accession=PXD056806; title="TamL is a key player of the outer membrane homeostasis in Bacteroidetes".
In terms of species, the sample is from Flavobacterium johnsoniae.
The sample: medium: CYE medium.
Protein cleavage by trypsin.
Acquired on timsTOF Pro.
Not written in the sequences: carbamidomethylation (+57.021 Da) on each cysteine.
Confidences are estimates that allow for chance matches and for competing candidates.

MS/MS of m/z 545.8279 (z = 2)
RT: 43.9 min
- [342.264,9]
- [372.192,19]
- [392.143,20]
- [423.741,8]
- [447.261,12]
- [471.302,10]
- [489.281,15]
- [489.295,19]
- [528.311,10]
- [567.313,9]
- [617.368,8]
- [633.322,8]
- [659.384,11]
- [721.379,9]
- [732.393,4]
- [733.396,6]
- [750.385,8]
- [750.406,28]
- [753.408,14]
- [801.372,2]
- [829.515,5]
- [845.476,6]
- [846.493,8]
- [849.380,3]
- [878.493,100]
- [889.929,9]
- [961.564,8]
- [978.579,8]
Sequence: IVKEFDLVK, secure
Precursor error: -2.0 ppm | Explained intensity: 48% | Cleavages seen: 6 of 8
Identified fragments:
- [342.264,9] (n/a)
- [372.192,19] (n/a)
- [392.143,20] (internal-EFD)
- [423.741,8] (n/a)
- [447.261,12] (n/a)
- [471.302,10] (n/a)
- [489.281,15] (y8++)
- [489.295,19] (n/a)
- [528.311,10] (n/a)
- [567.313,9] (n/a)
- [617.368,8] (b5)
- [633.322,8] (n/a)
- [659.384,11] (n/a)
- [721.379,9] (n/a)
- [732.393,4] (b6)
- [733.396,6] (n/a)
- [750.385,8] (n/a)
- [750.406,28] (y6)
- [753.408,14] (n/a)
- [801.372,2] (n/a)
- [829.515,5] (n/a)
- [845.476,6] (b7)
- [846.493,8] (n/a)
- [849.380,3] (n/a)
- [878.493,100] (y7)
- [889.929,9] (n/a)
- [961.564,8] (n/a)
- [978.579,8] (n/a)